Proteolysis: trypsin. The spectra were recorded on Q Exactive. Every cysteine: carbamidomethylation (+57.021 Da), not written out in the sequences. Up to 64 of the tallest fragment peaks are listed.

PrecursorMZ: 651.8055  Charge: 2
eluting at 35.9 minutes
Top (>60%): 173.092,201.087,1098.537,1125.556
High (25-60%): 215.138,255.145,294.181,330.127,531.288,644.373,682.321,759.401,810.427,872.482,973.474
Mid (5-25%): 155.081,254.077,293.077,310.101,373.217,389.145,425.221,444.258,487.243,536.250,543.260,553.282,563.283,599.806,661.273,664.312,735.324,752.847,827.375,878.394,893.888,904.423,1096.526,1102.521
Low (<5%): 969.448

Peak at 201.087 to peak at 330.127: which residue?
A difference of 129.040 is observed; it matches glutamate (E), residue mass 129.043.

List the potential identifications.
AEEYKEQMFK
Confidence in the match: firm
Lower-ranked matches: nothing close

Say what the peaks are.
b(2) at 201.087, a(2) at 173.092, y(5) at 682.321, y(2) at 294.181, b(3) at 330.127, y(7) at 973.474, y(8) at 1102.521, y(5)-H2O at 664.312, y(7)^2 at 487.243, y(4)-NH3 at 536.250, y(3) at 425.221, y(4) at 553.282, int EQM at 389.145, b(7) at 878.394

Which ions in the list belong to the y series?
y2, y3, y4, y5, y7 and y8.

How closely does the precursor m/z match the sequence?
The calculated m/z comes out at 651.8054, for an error of +0.2 ppm.